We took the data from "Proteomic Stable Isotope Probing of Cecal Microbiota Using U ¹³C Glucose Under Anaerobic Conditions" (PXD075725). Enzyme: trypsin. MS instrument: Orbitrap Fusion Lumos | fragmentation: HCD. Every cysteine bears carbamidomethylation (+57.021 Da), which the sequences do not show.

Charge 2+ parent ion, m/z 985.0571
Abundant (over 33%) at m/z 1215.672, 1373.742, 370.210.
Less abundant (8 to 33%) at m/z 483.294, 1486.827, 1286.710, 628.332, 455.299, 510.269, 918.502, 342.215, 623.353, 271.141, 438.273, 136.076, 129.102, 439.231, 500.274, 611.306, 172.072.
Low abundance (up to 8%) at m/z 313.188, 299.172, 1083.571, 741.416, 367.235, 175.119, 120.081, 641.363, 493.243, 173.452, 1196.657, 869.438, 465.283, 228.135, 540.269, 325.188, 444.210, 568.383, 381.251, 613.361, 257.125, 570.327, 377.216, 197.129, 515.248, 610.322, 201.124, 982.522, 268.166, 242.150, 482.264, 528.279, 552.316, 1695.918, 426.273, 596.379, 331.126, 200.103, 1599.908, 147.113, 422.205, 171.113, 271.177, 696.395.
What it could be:
1. GLGAAIISAPSIGGTVNITTR: secure, 99%
PTMs: none; Molecular formula: C85H149N25O28; Theoretical neutral mass: 1968.1004 Da; Explained intensity: 56%; Measured neutral mass: 1968.100 Da
Interpreted peaks:
m/z 171.11: b2
m/z 175.12: y1
m/z 200.10: internal-GAA
m/z 201.12: internal-IS
m/z 228.14: b3
m/z 242.15: internal-LGA
m/z 271.18: a4
m/z 299.17: b4
m/z 313.19: internal-LGAA
m/z 342.22: a5
m/z 370.21: b5
m/z 377.22: y3
m/z 455.30: a6
m/z 465.28: b6-18
m/z 483.29: b6
m/z 568.38: a7
m/z 596.38: b7
m/z 918.50: y9
m/z 1215.67: y12
m/z 1286.71: y13
m/z 1373.74: y14
m/z 1486.83: y15
m/z 1599.91: y16